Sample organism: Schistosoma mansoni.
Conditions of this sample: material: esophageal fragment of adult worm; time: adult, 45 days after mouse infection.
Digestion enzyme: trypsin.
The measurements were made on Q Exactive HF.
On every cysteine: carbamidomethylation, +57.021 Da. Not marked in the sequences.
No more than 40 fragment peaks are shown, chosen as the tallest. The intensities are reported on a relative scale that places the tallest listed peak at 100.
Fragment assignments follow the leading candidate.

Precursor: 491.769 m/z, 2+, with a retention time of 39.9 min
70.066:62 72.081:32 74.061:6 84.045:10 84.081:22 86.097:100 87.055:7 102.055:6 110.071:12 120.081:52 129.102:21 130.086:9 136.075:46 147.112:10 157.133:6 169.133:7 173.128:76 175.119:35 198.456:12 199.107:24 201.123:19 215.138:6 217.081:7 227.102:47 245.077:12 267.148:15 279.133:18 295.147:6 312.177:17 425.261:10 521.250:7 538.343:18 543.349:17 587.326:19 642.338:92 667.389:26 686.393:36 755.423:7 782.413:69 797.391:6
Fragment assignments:
immonium E-H2O	84.05
immonium L/I	86.10
immonium E	102.06
immonium H	110.07
a(2)	173.13
y(1)	175.12
b(2)	201.12
y(2)-NH3	295.15
y(2)	312.18
y(3)	425.26
y(4)	538.34
y(5)	667.39
y(6)	782.41
ID: SLDELIHR
Estimated probability: 99%
Explained intensity: 40%
Protein: Putative aldehyde dehydrogenase (G4VN20)
Position in protein: 431-438
Neutral mass: 981.523 Da
Order not fixed by the main ion series: S1-L2